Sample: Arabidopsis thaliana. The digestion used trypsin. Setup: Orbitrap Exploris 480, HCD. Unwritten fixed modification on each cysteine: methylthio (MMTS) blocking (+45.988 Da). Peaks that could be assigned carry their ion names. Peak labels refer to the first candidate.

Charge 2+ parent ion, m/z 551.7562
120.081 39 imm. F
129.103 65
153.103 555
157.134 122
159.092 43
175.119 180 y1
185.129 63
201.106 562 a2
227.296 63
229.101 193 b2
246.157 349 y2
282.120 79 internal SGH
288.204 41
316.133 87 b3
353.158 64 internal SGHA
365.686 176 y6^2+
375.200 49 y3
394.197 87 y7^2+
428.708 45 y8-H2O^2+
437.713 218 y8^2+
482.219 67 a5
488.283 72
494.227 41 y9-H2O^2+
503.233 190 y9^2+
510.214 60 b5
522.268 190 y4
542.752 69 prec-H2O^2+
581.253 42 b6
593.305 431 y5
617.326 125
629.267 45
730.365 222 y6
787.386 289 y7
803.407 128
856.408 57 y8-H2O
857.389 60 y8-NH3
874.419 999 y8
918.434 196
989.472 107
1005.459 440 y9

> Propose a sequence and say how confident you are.
PMSGHAFEAR [99%]